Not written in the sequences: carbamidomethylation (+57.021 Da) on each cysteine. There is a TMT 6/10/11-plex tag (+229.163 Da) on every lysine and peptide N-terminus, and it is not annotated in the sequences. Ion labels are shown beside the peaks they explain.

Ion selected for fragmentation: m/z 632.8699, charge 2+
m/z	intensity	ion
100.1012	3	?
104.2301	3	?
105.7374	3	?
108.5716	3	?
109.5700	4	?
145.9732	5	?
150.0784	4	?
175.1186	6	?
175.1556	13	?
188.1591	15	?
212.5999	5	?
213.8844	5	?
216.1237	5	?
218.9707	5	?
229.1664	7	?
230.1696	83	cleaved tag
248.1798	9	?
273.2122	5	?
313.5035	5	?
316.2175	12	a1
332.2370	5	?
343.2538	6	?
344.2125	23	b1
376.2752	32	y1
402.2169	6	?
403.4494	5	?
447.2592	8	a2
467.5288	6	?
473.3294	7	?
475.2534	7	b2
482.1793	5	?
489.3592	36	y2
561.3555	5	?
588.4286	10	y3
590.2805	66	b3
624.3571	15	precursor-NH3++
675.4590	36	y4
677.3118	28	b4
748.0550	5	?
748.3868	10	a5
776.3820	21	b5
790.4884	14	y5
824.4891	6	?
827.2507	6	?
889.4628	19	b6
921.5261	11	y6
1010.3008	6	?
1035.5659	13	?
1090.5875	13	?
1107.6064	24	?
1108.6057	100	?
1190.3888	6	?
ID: NMDSVLK, 99%
Elemental formula: C49[13C]8H99N11[15N]2O16S | Calculated mass: 1263.7263 Da | Precursor error: -0.8 ppm | From protein: Multimerin-2 (Mmrn2, A6H6E2) | Protein's organism: Mus musculus | Observed mass: 1263.725 Da

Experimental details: The sample was sourced from Mus musculus. Experimental condition: strain: C57BL/6J; genotype: wild type. Proteins were digested with trypsin. Which instrument? Orbitrap Fusion Lumos.